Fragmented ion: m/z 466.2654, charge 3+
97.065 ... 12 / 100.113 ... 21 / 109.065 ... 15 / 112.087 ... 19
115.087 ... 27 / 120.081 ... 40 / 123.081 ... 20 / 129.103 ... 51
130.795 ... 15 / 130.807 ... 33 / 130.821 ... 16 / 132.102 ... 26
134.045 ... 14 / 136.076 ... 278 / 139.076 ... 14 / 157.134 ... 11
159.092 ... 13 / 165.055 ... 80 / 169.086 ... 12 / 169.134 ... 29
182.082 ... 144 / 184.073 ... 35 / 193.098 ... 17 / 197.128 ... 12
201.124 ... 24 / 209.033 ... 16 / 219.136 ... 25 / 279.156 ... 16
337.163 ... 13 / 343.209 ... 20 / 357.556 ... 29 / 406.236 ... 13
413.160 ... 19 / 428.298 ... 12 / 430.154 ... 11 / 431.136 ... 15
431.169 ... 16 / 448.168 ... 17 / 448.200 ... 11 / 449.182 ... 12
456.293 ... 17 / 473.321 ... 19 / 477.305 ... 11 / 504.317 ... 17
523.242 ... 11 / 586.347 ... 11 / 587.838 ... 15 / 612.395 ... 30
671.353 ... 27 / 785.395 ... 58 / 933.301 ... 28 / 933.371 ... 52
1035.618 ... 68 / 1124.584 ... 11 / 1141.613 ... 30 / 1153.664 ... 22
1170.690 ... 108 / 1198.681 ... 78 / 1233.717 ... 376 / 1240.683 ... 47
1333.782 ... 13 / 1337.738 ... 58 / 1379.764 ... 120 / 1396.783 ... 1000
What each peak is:
112.087  imm. R-NH3
136.076  imm. Y
182.082  y1
343.209  b3
428.298  a4
456.293  b4
612.395  b5
671.353  y5
785.395  y6
1035.618  b9-NH3
1124.584  y9-NH3
1141.613  y9
1198.681  b10-NH3
1240.683  y10
1396.783  precursor
Interpretation: RVSLRNLRGYY 0.99
PTMs: none | Elemental formula: C62H101N21O16 | Calculated monoisotopic mass: 1395.7735 Da | Error: +0.6 ppm | Share of listed intensity explained: 53% | Cleavages seen: 7 of 10 | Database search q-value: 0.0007 | Protein match: HLA class I histocompatibility antigen, C alpha chain (HLA-C, P10321) | Observed mass: 1395.774 Da

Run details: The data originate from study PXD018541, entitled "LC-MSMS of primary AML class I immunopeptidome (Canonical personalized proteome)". Source species: Homo sapiens. Conditions of this sample: material: leukemic blasts; clinical group: acute myeloid leukemia; extract: MHC class I peptides. The experiment did not involve protease digestion of the sample. Mass spectrometer: Q Exactive HF.